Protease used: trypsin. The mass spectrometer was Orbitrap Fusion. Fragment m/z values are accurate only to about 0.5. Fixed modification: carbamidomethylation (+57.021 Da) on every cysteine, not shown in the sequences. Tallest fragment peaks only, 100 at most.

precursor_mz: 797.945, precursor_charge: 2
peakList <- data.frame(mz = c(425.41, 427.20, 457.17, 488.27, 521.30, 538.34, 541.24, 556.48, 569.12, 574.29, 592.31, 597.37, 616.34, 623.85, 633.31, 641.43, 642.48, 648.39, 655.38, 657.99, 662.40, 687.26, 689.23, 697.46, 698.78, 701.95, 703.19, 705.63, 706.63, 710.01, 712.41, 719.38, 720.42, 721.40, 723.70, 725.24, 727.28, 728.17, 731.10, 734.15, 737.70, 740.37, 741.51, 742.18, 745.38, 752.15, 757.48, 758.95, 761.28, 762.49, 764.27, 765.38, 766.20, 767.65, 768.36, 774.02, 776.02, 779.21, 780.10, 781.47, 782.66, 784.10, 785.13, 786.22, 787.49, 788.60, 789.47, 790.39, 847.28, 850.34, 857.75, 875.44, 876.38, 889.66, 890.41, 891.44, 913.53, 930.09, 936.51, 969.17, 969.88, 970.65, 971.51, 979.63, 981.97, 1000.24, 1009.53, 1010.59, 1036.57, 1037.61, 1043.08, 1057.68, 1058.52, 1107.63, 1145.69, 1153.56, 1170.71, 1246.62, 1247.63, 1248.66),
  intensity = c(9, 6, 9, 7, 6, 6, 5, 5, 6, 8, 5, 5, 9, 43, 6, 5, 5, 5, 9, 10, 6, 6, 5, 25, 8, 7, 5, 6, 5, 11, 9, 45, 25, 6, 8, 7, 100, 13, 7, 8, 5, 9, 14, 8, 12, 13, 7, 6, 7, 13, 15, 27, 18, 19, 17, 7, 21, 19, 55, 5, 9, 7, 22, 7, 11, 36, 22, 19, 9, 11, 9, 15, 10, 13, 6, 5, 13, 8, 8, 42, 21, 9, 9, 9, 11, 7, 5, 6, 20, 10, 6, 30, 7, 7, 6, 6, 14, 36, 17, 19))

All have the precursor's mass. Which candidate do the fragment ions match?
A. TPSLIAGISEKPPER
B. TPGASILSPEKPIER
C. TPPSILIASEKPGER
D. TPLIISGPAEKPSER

Result: D, TPLIISGPAEKPSER.

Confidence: very high
Marked peaks: 425.41 [b4]; 488.27 [y4]; 538.34 [b5]; 597.37 [a6]; 616.34 [y5]; 727.28 [y6-H2O]; 728.17 [y6-H2O isotope]; 745.38 [y6]; 788.60 [p-H2O++]; 850.34 [b9]; 913.53 [y8]; 979.63 [b10]; 1057.68 [y10]; 1058.52 [y10 isotope]; 1107.63 [b11]; 1153.56 [y11-NH3]; 1170.71 [y11]